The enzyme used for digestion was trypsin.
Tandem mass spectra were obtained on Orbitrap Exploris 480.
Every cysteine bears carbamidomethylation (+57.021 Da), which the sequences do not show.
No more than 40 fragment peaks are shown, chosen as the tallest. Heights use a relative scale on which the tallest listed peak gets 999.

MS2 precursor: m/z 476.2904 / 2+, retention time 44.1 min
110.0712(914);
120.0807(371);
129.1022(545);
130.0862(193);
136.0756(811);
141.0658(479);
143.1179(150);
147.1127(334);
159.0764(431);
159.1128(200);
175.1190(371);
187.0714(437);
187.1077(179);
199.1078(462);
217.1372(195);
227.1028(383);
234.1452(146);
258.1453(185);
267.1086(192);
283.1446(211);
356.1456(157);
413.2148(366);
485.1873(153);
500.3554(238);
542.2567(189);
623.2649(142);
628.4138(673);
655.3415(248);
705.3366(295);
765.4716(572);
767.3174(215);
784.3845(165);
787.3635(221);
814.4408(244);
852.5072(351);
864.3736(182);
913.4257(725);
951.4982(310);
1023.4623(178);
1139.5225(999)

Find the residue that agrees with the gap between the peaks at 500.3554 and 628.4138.
Difference 128.0584, in line with glutamine (Q) (residue mass 128.0586).

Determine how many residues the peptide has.
The peptide is 8 residues long.

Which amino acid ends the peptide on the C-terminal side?
Arginine, symbol R.

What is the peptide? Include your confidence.
VSHQLLVR (prob. 0.99)

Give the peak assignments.
110.0712: Imm-H, 159.1128: a2, 175.1190: y1, 187.1077: b2, 500.3554: y4, 628.4138: y5, 765.4716: y6, 852.5072: y7

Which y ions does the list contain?
y1, y4, y5, y6 and y7.

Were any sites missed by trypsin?
No.

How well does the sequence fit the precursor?
The calculated m/z is 476.2904, so the error is +0.1 ppm.

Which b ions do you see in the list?
b2.